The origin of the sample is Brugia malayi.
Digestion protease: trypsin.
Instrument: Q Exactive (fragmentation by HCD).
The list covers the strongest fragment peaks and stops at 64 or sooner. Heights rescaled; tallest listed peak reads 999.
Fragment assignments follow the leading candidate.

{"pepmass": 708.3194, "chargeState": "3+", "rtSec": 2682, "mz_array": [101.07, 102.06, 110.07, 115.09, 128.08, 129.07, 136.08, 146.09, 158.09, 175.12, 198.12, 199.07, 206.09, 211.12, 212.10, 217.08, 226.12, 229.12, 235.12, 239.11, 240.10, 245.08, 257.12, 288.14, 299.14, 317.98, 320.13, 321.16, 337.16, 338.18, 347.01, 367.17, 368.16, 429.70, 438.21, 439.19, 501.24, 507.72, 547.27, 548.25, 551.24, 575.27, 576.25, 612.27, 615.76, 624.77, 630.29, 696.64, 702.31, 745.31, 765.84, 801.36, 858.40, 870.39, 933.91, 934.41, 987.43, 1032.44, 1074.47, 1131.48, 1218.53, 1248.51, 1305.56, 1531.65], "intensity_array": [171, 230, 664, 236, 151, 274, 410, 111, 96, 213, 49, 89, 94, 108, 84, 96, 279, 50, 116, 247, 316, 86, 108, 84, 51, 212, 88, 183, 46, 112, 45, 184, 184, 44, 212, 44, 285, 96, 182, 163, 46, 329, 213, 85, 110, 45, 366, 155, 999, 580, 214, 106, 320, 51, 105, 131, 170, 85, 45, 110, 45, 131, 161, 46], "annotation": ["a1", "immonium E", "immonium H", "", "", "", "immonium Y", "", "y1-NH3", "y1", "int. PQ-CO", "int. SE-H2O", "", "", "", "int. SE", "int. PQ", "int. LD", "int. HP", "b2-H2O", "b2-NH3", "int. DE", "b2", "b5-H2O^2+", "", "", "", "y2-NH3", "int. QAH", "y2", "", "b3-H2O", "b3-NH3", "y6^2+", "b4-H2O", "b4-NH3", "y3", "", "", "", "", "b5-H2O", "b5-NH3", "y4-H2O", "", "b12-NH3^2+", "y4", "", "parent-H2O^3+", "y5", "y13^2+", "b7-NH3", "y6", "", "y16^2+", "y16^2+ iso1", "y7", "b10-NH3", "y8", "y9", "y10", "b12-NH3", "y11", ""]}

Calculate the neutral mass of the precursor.
A neutral mass of 2121.936 Da follows from (m/z − 1.00728) × 3.

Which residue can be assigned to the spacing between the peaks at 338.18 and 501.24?
The difference is 163.06, which corresponds to tyrosine (Y), residue mass 163.06.

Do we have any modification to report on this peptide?
No modifications to list.

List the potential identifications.
* QQQAHPQSSGSELDEYYR, almost certain

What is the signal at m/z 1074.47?
That peak, m/z 1074.47, is y8: the last 8 residues (SELDEYYR), charge 1+.

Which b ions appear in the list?
b2.